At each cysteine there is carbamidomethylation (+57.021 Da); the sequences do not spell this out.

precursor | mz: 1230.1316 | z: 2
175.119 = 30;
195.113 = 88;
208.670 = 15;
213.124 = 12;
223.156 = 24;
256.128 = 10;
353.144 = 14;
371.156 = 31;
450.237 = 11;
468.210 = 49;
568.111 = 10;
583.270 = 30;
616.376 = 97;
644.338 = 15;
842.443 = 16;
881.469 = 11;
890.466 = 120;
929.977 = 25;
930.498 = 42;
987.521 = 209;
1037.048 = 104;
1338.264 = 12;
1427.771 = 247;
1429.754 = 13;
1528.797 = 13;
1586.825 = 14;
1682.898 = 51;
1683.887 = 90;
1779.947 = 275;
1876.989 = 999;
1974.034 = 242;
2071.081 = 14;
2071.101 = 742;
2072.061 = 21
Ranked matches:
- ETGTPPPPPGTPGPFNLADTNLLR	highly likely
Modified residues: none
Elemental formula: C110H171N29O35
Theoretical neutral mass: 2458.2492 Da
Mass error: -0.2 ppm
Intensity explained: 92%
Species: Nitrososphaera viennensis
Identified fragments:
y1	175.119
internal PP	195.113
internal GTP	256.128
b4-H2O	371.156
internal PPPGT	450.237
b5-H2O	468.210
b6	583.270
y5	616.376
y17-H2O++	881.469
y17++	890.466
y18-H2O++	929.977
y18-NH3++	930.498
y19++	987.521
y13	1427.771
y14	1528.797
y16	1682.898
y16 isotope	1683.887
y17	1779.947
y18	1876.989
y19	1974.034
y20	2071.101

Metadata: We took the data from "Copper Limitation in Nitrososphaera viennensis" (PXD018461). The sample derives from Nitrososphaera viennensis EN76. Protease: trypsin. Instrument = Q Exactive Plus. Fragments with a clear isotope pattern were recalculated as singly charged ions.